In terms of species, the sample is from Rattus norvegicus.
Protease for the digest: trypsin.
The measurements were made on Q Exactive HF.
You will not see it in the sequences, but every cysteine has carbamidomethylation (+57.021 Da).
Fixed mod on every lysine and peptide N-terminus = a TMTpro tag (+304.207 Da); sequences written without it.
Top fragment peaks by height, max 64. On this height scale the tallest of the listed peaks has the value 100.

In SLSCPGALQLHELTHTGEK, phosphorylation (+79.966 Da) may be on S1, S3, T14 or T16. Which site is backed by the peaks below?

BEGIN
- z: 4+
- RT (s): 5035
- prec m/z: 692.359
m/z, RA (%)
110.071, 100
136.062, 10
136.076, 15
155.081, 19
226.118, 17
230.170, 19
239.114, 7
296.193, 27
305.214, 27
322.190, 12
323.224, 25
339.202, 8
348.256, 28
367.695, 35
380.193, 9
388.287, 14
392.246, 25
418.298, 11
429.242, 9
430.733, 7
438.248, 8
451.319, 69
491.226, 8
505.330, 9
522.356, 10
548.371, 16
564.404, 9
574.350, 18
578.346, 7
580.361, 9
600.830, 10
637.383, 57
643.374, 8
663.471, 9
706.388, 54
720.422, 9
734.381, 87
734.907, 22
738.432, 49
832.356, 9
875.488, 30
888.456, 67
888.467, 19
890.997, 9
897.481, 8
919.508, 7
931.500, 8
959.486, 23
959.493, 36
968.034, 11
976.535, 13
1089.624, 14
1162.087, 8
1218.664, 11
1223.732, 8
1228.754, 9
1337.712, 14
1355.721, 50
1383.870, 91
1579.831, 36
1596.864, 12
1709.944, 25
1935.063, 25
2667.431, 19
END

The assignment to S3 agrees with b1 at 392.246 and b2 at 505.330, while the assignment to S1 does not. Modification at S3 explains y9 at 1355.721, y12 at 1709.944 and y15 at 1935.063; modification at T14 does not. Modification at S3 explains y4 at 738.432, y5 at 875.488 and y9 at 1355.721; modification at T16 does not. The modification sits at S3, so the peptide is SLS(ph)CPGALQLHELTHTGEK.

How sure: very strong, 99%
Annotation:
m/z 110.071: imm(H)
m/z 155.081: internal PG
m/z 226.118: internal PGA
m/z 239.114: internal TH
m/z 305.214: intact tag
m/z 339.202: internal PGAL
m/z 380.193: internal LHE
m/z 392.246: b1
m/z 429.242: y5-H2O^2+
m/z 438.248: y5^2+
m/z 451.319: y1
m/z 505.330: b2
m/z 574.350: b3-H3PO4
m/z 580.361: y2
m/z 600.830: y8-H2O^2+
m/z 637.383: y3
m/z 720.422: y4-H2O
m/z 734.381: b4-H3PO4
m/z 734.907: y10^2+
m/z 738.432: y4
m/z 832.356: b4
m/z 875.488: y5
m/z 888.456: b6-H3PO4
m/z 890.997: y13^2+
m/z 897.481: b14-H3PO4^2+
m/z 919.508: y14^2+
m/z 959.493: b7-H3PO4
m/z 968.034: y15^2+
m/z 976.535: y6
m/z 1089.624: y7
m/z 1218.664: y8
m/z 1337.712: y9-H2O
m/z 1355.721: y9
m/z 1579.831: b12-H3PO4
m/z 1596.864: y11
m/z 1709.944: y12
m/z 1935.063: y15